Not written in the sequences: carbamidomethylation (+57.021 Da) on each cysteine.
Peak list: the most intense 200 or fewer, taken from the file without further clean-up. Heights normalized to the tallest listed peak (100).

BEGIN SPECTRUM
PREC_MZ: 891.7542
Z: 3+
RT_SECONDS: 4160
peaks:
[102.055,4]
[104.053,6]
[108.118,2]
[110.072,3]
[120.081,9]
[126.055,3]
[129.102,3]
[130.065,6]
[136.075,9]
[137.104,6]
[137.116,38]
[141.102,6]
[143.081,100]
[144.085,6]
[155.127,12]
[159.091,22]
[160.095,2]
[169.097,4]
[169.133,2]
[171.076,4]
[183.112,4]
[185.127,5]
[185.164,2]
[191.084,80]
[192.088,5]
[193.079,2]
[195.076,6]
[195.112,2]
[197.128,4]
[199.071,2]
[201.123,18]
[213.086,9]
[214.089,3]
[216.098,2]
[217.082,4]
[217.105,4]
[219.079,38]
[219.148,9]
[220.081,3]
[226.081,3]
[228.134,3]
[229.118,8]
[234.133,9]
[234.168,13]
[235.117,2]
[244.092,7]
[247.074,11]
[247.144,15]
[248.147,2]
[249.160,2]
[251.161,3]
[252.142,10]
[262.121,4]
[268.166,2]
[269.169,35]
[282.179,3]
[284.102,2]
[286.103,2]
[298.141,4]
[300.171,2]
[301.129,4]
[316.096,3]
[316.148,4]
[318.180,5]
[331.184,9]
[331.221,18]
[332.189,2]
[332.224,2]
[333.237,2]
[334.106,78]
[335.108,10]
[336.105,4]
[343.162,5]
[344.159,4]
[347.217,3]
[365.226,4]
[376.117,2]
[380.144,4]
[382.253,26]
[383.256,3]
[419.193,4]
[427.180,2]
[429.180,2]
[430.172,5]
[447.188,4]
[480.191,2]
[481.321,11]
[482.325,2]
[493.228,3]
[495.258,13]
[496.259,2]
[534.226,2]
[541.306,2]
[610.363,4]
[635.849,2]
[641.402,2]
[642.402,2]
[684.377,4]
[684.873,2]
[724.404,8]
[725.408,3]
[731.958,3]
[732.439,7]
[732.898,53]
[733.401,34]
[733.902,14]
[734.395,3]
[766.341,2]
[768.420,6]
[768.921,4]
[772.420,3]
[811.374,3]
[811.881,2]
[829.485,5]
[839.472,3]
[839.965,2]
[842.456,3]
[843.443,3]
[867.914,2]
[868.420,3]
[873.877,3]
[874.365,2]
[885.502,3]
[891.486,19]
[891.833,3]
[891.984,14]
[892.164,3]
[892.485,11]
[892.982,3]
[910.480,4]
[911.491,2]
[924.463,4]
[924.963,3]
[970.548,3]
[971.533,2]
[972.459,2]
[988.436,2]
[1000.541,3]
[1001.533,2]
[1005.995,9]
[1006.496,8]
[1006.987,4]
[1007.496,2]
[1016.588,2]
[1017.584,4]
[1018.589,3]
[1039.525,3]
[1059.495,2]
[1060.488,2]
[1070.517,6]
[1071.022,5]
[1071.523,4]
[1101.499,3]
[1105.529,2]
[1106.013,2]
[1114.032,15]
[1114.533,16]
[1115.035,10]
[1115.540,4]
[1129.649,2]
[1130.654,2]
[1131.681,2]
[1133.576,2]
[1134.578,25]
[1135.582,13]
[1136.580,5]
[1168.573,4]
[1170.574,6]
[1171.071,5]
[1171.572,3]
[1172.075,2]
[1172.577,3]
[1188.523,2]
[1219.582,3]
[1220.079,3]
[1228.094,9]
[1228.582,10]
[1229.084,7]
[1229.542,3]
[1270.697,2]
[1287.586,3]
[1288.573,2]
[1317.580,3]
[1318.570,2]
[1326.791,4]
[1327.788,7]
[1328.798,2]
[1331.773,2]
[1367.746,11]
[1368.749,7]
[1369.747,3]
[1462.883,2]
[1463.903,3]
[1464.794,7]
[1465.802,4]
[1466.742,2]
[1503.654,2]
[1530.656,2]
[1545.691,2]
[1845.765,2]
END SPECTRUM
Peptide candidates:
1. SMDLSEYIIR(+10)GDDEEWNEVLNK(+8) (0.99)
Elemental formula: C102[13C]12H175N23[15N]6O42S
Cleavages seen: 17 of 21
Order taken from the database: S1-M2, R10-D13
Ions assigned:
  102.055 immonium E
  104.053 immonium M
  136.075 immonium Y
  137.116 y1-18
  155.127 y1
  159.091 immonium W
  160.095 immonium W 13C
  183.112 internal-LS-18
  191.084 a2
  192.088 a2 13C
  199.071 internal-SE-18
  201.123 internal-LS
  216.098 internal-NE-28
  217.082 internal-SE
  219.079 b2
  220.081 b2 13C
  226.081 internal-NE-18
  228.134 internal-LN
  229.118 internal-DL
  244.092 internal-NE
  247.074 internal-MD
  251.161 y2-18
  252.142 y2-17
  269.169 y2
  298.141 internal-DLS-18
  301.129 internal-WN
  316.096 b3-18
  316.148 internal-DLS
  334.106 b3
  335.108 b3 13C
  343.162 internal-NEV
  365.226 y3-17
  380.144 internal-SEY
  382.253 y3
  383.256 y3 13C
  419.193 a4
  429.180 b4-18
  430.172 internal-EWN
  447.188 b4
  481.321 y4
  482.325 y4 13C
  493.228 internal-LSEY
  534.226 b5
  610.363 y5
  724.404 y6
  725.408 y6 13C
  811.374 y13^2
  811.881 y13^2 13C
  867.914 y14^2
  868.420 y14^2 13C
  873.877 b15-17^2
  910.480 y7
  911.491 y7 13C
  924.463 y15^2
  924.963 y15^2 13C
  1005.995 y16^2
  1006.496 y16^2 13C
  1039.525 y8
  1070.517 y17^2
  1071.022 y17^2 13C
  1071.523 y17^2 13C2
  1105.529 y18-17^2
  1114.032 y18^2
  1114.533 y18^2 13C
  1115.035 y18^2 13C2
  1115.540 y18^2 13C3
  1168.573 y9
  1170.574 y19^2
  1171.071 y19^2 13C
  1171.572 y19^2 13C2
  1172.075 y19^2 13C3
  1219.582 y20-17^2
  1220.079 y20-17^2 13C
  1228.094 y20^2

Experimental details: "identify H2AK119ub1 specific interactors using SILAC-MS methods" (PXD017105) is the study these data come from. Organism of origin: Homo sapiens. Sample conditions: strain: HEK293T; material: nuclear extract pull-down; extract: mononucleosome pull-down, in-gel digest; bait: H2AK119ub1 mononucleosome and unmodified H2A mononucleosome mixed. enzyme=trypsin. Spectra were recorded on Q Exactive using HCD fragmentation.